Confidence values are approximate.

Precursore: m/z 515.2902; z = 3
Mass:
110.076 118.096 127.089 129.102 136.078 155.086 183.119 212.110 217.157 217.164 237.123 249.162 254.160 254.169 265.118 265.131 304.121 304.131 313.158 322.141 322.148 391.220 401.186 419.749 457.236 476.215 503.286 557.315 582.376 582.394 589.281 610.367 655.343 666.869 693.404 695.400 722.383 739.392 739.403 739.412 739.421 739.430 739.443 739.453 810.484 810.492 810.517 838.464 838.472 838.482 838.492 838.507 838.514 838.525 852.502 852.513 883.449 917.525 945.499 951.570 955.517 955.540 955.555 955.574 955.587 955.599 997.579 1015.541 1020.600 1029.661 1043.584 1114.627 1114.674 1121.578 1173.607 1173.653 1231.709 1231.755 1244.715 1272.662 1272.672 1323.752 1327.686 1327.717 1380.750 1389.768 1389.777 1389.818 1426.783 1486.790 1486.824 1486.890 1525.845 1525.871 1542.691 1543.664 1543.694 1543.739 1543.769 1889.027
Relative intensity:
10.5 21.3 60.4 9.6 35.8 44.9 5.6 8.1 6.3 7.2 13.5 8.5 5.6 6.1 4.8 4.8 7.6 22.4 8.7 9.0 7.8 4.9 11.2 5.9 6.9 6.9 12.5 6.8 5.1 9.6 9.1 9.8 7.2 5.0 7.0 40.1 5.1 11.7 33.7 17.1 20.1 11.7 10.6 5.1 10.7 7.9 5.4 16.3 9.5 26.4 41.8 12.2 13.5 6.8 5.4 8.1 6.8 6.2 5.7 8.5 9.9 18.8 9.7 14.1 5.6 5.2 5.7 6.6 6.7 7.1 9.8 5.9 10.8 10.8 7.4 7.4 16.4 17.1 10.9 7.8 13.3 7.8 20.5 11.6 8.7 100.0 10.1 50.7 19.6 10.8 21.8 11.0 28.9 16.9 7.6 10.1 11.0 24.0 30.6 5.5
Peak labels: 217.157 y2+; 955.555 y8+; 1231.709 y10+; 666.869 y11++; 1389.777 y12+; 695.400 y12++; 1486.824 y13+; 155.086 b2+; 212.110 b3+; 313.158 b4+; 476.215 b5+; 589.281 b6+; 1327.686 b12+; 1426.783 b13+; 655.343 b12-H2O++; 127.089 a2+; 304.131 int(GTY-H2O); 322.141 int(GTY); 457.236 int(EVEV); 610.367 int(PRKEV); 739.412 int(PRKEVE); 136.078 imm Y
Proposed peptides:
  GPGTYIPRKEVEVV - 99%
Molecular formula: C70H114N18O21
Precursor mass error: +5.3 ppm
Bond coverage: 8 of 13
Protein match: Major vault protein (MVP, Q14764)
Location: 147-160
Species: Homo sapiens
Precursor neutral mass: 1542.849 Da
Order not shown by the fragments: P7-E12

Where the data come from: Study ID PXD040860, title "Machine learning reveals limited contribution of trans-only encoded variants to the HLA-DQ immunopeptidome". Sample species: Homo sapiens. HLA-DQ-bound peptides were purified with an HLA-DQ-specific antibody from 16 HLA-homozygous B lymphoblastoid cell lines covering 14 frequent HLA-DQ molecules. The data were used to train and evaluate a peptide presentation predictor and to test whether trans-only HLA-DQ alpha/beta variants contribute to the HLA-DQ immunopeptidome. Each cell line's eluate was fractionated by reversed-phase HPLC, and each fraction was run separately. Conditions of this sample: run type: fraction series; strain: IHW09100; material: HLA-homozygous B lymphoblastoid cells; medium: RPMI with 15% fetal bovine serum and sodium pyruvate; extract: HLA-DQ-bound peptides (SPVL3 antibody affinity eluate); fraction: RP-HPLC fraction 19. There was no protease digestion in this experiment. Instrument | TripleTOF 5600.